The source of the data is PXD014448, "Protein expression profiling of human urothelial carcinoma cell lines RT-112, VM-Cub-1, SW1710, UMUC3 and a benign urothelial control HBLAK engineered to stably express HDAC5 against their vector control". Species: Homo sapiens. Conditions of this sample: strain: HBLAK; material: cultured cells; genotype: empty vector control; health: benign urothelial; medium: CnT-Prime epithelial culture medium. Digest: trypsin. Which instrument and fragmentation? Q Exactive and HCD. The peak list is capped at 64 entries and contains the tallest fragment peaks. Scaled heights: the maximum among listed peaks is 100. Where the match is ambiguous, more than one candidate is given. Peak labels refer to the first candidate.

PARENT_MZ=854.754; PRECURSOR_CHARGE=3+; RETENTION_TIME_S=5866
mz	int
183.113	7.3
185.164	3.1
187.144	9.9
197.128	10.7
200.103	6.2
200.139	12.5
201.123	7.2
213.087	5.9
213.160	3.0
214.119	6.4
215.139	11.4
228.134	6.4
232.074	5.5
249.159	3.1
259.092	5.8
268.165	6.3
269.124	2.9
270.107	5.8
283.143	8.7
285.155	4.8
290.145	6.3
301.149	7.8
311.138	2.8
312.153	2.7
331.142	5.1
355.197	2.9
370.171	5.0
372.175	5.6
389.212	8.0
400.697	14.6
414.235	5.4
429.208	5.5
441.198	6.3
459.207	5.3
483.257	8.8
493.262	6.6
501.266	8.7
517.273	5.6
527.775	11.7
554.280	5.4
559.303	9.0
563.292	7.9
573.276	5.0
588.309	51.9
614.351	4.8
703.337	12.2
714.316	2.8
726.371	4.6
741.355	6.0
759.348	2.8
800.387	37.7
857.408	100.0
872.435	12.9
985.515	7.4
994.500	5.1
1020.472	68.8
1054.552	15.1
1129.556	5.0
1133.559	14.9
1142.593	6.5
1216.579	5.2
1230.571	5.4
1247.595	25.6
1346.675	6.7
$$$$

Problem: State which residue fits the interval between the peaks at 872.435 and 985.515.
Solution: The residue matching the gap of 113.080 is leucine or isoleucine (L/I), residue mass 113.084.

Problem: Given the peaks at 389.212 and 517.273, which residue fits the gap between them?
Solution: Gap 128.061: glutamine (Q), residue mass 128.059.

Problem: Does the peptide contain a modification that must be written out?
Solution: Yes, this peptide carries carbamidomethylation on C10.

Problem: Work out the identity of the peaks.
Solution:
290.145 → y2 +DR
389.212 → y3 +V
517.273 → y4 +Q
588.309 → y5 +A
703.337 → y6 +D
800.387 → y7 +P
400.697 → y7 2+
857.408 → y8 +G
429.208 → y8 2+
1020.472 → y9 +Y
1133.559 → y10 +L
1247.595 → y11 +N
1346.675 → y12 +V
215.139 → b2 +IT
414.235 → b4 +AQ
501.266 → b5 +S
614.351 → b6 +I
872.435 → b8 +EE
985.515 → b9 +L
1216.579 → b11 +C[+57.0215]A
1230.571 → y11-NH3
197.128 → b2-H2O
268.165 → b3-H2O
483.257 → b5-H2O
726.371 → b7-NH3
187.144 → a2
183.113 → int(SI-H2O)
200.103 → int(AQ)
200.139 → int(NL-CO)
201.123 → int(SI)
213.087 → int(PD)
214.119 → int(VN)
228.134 → int(NL)
232.074 → int(C[+57.0215]A)
259.092 → int(EE)
270.107 → int(GPD)
285.155 → int(AVN)
301.149 → int(TAQ)
331.142 → int(C[+57.0215]AV)
372.175 → int(IEE)
459.207 → int(SIEE)

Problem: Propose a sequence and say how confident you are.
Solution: ITAQSIEELC[+57.0215]AVNLYGPDAQVDR
Confidence in the match: near certain

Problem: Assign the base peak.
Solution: That's y8 at m/z 857.408, in other words the last 8 residues (GPDAQVDR), charge 1+.

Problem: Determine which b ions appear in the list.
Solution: b2, b4, b5, b6, b8, b9 and b11.

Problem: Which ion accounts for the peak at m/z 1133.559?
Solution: m/z 1133.559: y10, the last 10 residues (LYGPDAQVDR), charge 1+.

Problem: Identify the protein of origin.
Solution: DNA-dependent protein kinase catalytic subunit (PRKDC, P78527), residues 1423 to 1445.